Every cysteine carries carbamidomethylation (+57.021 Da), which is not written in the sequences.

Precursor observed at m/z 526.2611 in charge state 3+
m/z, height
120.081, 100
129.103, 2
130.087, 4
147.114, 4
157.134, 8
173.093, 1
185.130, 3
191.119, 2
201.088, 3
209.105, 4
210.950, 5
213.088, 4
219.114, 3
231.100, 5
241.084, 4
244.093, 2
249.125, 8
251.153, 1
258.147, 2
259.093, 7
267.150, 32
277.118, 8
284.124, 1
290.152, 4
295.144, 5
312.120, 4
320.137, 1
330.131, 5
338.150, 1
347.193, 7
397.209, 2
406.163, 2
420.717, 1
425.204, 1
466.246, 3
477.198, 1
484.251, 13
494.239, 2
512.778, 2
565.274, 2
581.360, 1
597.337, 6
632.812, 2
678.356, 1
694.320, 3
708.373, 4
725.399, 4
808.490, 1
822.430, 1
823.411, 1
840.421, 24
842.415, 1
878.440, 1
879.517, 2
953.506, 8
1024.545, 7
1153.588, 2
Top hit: FFEEAIDQLHAEK
Reliability: 0.99
Mods: none
Theoretical neutral mass: 1575.7569 Da
Mass error: +2.9 ppm
Matched intensity: 89%
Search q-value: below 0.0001
Protein match: 5-aminolevulinate synthase (hemA, Q57F39)
Species: Brucella abortus
Assignments: 120.081 -> immonium F, 129.103 -> y1-H2O, 130.087 -> y1-NH3, 147.114 -> y1, 157.134 -> AI-CO internal, 173.093 -> EA-CO internal, 185.130 -> AI internal, 201.088 -> EA internal, 209.105 -> HA internal, 231.100 -> EE-CO internal, 241.084 -> EE-H2O internal, 244.093 -> DQ internal, 249.125 -> FE-CO internal, 251.153 -> LH internal, 258.147 -> y2-H2O, 259.093 -> EE internal, 267.150 -> a2, 277.118 -> FE internal, 295.144 -> b2, 312.120 -> EEA-H2O internal, 320.137 -> HAE-H2O internal, 330.131 -> EEA internal, 338.150 -> HAE internal, 347.193 -> y3, 406.163 -> FEE internal, 420.717 -> y7++, 466.246 -> y4-H2O, 477.198 -> FEEA internal, 484.251 -> y4, 494.239 -> DQLH internal, 512.778 -> y9++, 597.337 -> y5, 632.812 -> y11-H2O++, 708.373 -> y6-NH3, 725.399 -> y6, 840.421 -> y7, 953.506 -> y8, 1024.545 -> y9, 1153.588 -> y10

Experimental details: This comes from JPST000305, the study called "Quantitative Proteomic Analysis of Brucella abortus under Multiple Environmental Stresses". Sample species: Brucella abortus. Sample details: strain: 104-M; material: cells. The peptides come from proteins digested with trypsin. Instrument used: Q Exactive.